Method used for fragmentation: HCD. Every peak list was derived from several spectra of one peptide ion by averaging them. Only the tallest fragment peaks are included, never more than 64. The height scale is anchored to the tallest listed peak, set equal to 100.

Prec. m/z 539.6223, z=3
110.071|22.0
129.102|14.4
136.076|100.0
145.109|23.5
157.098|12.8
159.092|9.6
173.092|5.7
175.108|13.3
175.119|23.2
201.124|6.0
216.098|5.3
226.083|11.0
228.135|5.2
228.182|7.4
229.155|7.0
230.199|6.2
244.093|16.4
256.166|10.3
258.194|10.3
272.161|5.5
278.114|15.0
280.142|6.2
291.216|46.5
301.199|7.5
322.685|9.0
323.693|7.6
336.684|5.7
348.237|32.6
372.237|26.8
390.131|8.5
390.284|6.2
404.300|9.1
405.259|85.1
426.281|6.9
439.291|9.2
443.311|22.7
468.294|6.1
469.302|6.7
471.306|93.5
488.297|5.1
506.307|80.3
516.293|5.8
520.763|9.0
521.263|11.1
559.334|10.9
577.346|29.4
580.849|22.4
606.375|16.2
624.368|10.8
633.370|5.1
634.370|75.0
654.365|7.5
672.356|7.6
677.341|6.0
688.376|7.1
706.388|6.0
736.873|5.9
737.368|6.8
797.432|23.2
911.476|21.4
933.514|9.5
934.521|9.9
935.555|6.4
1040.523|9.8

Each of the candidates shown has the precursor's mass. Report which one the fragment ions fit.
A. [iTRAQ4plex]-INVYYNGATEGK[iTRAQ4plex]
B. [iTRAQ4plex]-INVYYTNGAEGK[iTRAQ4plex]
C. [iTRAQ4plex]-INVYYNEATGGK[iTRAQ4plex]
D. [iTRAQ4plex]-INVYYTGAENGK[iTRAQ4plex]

C
Count the b and y ions that match: 9 for A, 7 for B, 13 for C and 7 for D.

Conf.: almost certain, 99%
Fragment matches:
imm(Y) 136.076
b3 471.306
y3 405.259
y4 506.307
b4 634.370
y1 291.216
y2 348.237
y5 577.346
b2 372.237
cleaved tag 145.109
b5 797.432
a3 443.311
b6 911.476
NE internal 244.093
a4 606.375
YN internal 278.114
NE-H2O internal 226.083
y5-H2O 559.334
b1 258.194
b7 1040.523
y6-H2O 688.376
a1 230.199
y6 706.388
AT internal 173.092
TGG internal 216.098
y4-H2O 488.297